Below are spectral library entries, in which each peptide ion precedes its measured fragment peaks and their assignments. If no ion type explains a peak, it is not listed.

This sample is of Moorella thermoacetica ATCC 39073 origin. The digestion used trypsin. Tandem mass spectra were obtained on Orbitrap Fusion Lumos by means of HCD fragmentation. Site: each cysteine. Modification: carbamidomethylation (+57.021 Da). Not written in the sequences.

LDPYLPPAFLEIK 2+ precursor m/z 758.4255
120.0810	17	imm(F)
129.1027	12	y1-H2O
130.0865	6	y1-NH3
136.0760	22	imm(Y)
147.1130	10	y1
201.1233	13	a2
260.1976	7	y2
326.1701	7	b3
374.2086	14	internal-PYL
376.1497	8	internal-DPY
457.7706	7	y8^2+
489.2357	7	b4
526.3032	7	internal-PPAFL
655.3466	16	internal-PPAFLE
817.4865	12	y7
914.5355	100	y8
1027.6249	13	y9
Confidence: confident

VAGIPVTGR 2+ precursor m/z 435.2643
143.1183	21	a2
158.0929	2	y1-NH3
169.1340	4	internal-PV-CO
171.1131	15	b2
175.1193	17	y1
197.1288	3	internal-PV
228.1347	35	b3
242.1505	1	internal-AGI
265.1589	7	y5^2+
298.1778	2	internal-PVT
313.2239	14	a4
316.1627	4	y3-NH3
333.1891	4	y3
341.2192	1	b4
432.2576	3	y4
511.3001	2	y5-H2O
512.2836	6	y5-NH3
529.3102	100	y5
642.3938	1	y6
699.4165	22	y7
770.4532	9	y8
Confidence: confident

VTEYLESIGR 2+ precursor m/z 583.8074
136.0760	9	imm(Y)
173.1287	32	a2
175.1190	22	y1
183.1131	31	b2-H2O
201.1235	21	b2
203.1031	8	internal-TE-CO
213.0874	19	internal-TE-H2O
231.0983	13	internal-TE
232.1404	11	y2
312.1555	31	b3-H2O
330.1664	11	b3
345.2247	27	y3
394.1604	10	internal-TEY
432.2573	39	y4
543.2914	6	y5-H2O
561.2998	63	y5
674.3845	73	y6
837.4471	96	y7
948.4805	11	y8-H2O
966.4897	100	y8
1067.5380	38	y9
Confidence: confident

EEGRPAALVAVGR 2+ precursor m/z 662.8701
158.0919	18	y1-NH3
175.1191	73	y1
215.1156	17	y2-NH3
402.2479	13	y4
427.2696	13	y9^2+
454.2066	13	b4-H2O
472.2134	30	b4
533.8287	84	y11^2+
598.3459	45	y12^2+
653.8657	66	precursor-H2O^2+
824.4296	16	b8
853.5280	100	y9
994.5303	23	b10
1049.6362	11	y11-NH3
1150.6392	14	b12
Confidence: confident

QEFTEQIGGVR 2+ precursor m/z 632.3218
120.0811	24	imm(F)
175.1193	24	y1
230.1137	17	a2
240.0982	73	b2-H2O
241.0810	16	b2-NH3
258.1087	50	b2
331.2097	6	y3
387.1640	8	b3-H2O
388.2303	55	y4
405.1771	6	b3
489.1963	12	b4-NH3
501.3161	30	y5
612.3538	8	y6-NH3
623.3154	100	precursor-H2O^2+
623.8074	20	precursor-NH3^2+
629.3741	42	y6
740.4022	7	y7-H2O
758.4171	44	y7
859.4651	58	y8
1006.5297	84	y9
1135.5714	13	y10
Confidence: confident